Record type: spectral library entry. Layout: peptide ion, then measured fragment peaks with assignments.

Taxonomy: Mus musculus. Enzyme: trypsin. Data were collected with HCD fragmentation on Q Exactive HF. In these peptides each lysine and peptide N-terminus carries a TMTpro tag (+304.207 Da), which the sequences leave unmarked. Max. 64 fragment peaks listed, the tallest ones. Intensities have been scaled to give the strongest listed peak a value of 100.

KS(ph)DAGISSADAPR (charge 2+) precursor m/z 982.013
158.093 | 4 "y1-NH3"
175.119 | 28 "y1"
212.140 | 4
229.130 | 3
230.171 | 11
232.177 | 3
233.181 | 4
255.146 | 14 "y2-NH3"
272.172 | 13 "y2"
301.556 | 5
301.567 | 5
305.215 | 10 "cleaved tag"
307.188 | 5
325.199 | 5 "y3-H2O"
326.183 | 4 "y3-NH3"
343.209 | 100 "y3"
362.236 | 3
388.289 | 8
423.199 | 3
431.258 | 3
451.321 | 7
458.236 | 3 "y4"
461.287 | 4
529.274 | 4 "y5"
580.364 | 4
616.306 | 5 "y6"
659.371 | 3
703.339 | 5 "y7"
709.523 | 3 "a1"
737.518 | 11 "b1"
761.923 | 6 "b10-H3PO4^2"
797.440 | 3 "b11-H3PO4^2"
806.539 | 5 "b2-H3PO4"
873.445 | 5 "y9"
921.567 | 17 "b3-H3PO4"
924.019 | 3
926.471 | 7 "y10-H2O"
933.024 | 35 "precursor-H3PO4^2"
939.578 | 5
942.030 | 11
944.482 | 49 "y10"
1024.473 | 4
1059.508 | 6 "y11"
1128.532 | 6 "y12-H3PO4"
1162.708 | 3 "b6-H3PO4"
1187.512 | 2
1362.699 | 2
1367.715 | 3
1522.841 | 9 "b10-H3PO4"
1540.855 | 3
1635.878 | 5
1686.889 | 3
1687.883 | 4
1689.893 | 3
1690.901 | 4
1691.903 | 5
1703.906 | 7
1704.905 | 16
1707.916 | 13
1709.925 | 20
1722.910 | 3
1726.939 | 3
1727.932 | 4
1738.919 | 3
Reliability: near certain

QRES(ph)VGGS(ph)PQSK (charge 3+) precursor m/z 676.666
196.108 | 6
226.119 | 10
230.171 | 19
232.178 | 7
233.181 | 9
295.141 | 7
295.191 | 12 "b2^2"
301.558 | 16
304.878 | 92
345.715 | 21
348.257 | 14
359.204 | 10
359.712 | 16 "b3^2"
382.236 | 6 "y4^2"
388.288 | 14
394.223 | 92 "b4-H3PO4^2"
405.278 | 7 "a1"
421.247 | 9
429.760 | 36
432.270 | 11
433.273 | 25 "b1"
443.758 | 26 "b5-H3PO4^2"
451.321 | 34 "y1"
472.269 | 16 "b6-H3PO4^2"
500.779 | 17 "b7-H3PO4^2"
520.342 | 7 "y2-H2O"
526.284 | 8
534.789 | 7
535.290 | 100
538.353 | 66 "y2"
544.295 | 27
583.817 | 9
584.278 | 15 "b8-H3PO4^2"
611.348 | 48
617.352 | 22
627.858 | 13
628.359 | 22
647.845 | 8
649.384 | 10 "y3-NH3"
666.413 | 12 "y3"
728.427 | 7
763.465 | 67 "y4"
787.439 | 8 "b4-H3PO4"
821.940 | 7
823.444 | 15
827.941 | 9
830.449 | 10
835.952 | 10
836.450 | 25
838.959 | 26
839.459 | 35
845.457 | 11
847.464 | 13
869.480 | 7
909.436 | 8
914.455 | 10
946.530 | 8 "y7-H3PO4"
1069.572 | 11
1095.572 | 7
1098.583 | 6
1099.586 | 9
1511.750 | 8
1521.786 | 9
1523.799 | 11
Reliability: near certain

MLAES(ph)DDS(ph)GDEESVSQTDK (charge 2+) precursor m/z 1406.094
138.055 | 20
144.066 | 3
168.066 | 6
179.170 | 2
186.077 | 3
204.087 | 10
230.171 | 17
232.177 | 3
233.181 | 6
248.194 | 2
274.093 | 5
301.555 | 3
301.566 | 8
304.211 | 2
305.215 | 40 "cleaved tag"
360.257 | 5
388.288 | 13
408.261 | 35 "a1"
435.252 | 4
436.256 | 100 "b1"
450.318 | 2
451.321 | 82 "y1"
521.345 | 11 "a2"
548.337 | 2 "y2-H2O"
549.340 | 58 "b2"
566.348 | 20 "y2"
592.383 | 4 "a3"
620.377 | 42 "b3"
649.385 | 3 "y3-H2O"
652.185 | 3
653.322 | 2
667.396 | 27 "y3"
721.424 | 6 "a4"
723.880 | 3
749.420 | 22 "b4"
777.445 | 3 "y4-H2O"
778.427 | 6 "y4-NH3"
795.454 | 6 "y4"
818.443 | 10 "b5-H3PO4"
836.452 | 2
864.477 | 6 "y5-H2O"
882.487 | 35 "y5"
933.469 | 18 "b6-H3PO4"
951.482 | 5
981.556 | 5 "y6"
1048.496 | 13 "b7-H3PO4"
1050.576 | 3 "y7-H2O"
1066.503 | 3
1068.587 | 10 "y7"
1117.516 | 8
1197.628 | 3 "y8"
1271.553 | 2
1289.564 | 7
1307.580 | 3
1308.118 | 2
1308.658 | 3 "y9-H2O"
1326.671 | 6 "y9"
1498.723 | 3 "y11"
1547.648 | 4
1567.745 | 3 "y12-H3PO4"
1616.672 | 4
1634.680 | 2
1682.769 | 3 "y13-H3PO4"
2460.111 | 2
Reliability: near certain

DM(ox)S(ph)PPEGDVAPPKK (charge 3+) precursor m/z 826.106
167.082 | 6
195.113 | 6 "int PP"
227.103 | 7 "int PE"
230.171 | 29
232.177 | 6
233.181 | 8
248.194 | 6
284.125 | 8 "int PEG"
301.559 | 13
305.215 | 22 "cleaved tag"
312.178 | 7
321.183 | 20
322.241 | 9
323.225 | 7
324.156 | 9 "int PPE"
344.177 | 8
348.257 | 10
353.182 | 22
367.180 | 17
388.288 | 19
392.247 | 13 "a1"
399.152 | 20 "int PEGD"
420.242 | 78 "b1"
448.229 | 6
451.321 | 41 "y1"
478.195 | 6
480.227 | 7
490.842 | 17 "y3^2"
496.205 | 29 "int PPEGD"
503.279 | 11 "b2-CH4SO"
530.363 | 8 "int PK"
534.253 | 10
539.368 | 100 "y4^2"
566.252 | 9
567.278 | 13 "b2"
572.301 | 89
574.887 | 10 "y5^2"
590.312 | 13
595.273 | 6 "int PPEGDV"
618.289 | 6
627.416 | 9 "int PPK"
636.299 | 67 "b3-H3PO4"
638.320 | 6
645.426 | 8
654.310 | 12
666.310 | 6
669.354 | 11
733.352 | 14 "b4-H3PO4"
773.521 | 7
848.567 | 10
872.522 | 13
883.624 | 14 "y2"
916.594 | 15
917.593 | 30
920.603 | 24
921.607 | 28
922.611 | 37
980.677 | 31 "y3"
1067.498 | 12
1077.730 | 77 "y4"
1131.497 | 9 "b8-H3PO4"
1148.767 | 10 "y5"
1237.606 | 6
1238.610 | 8
Reliability: near certain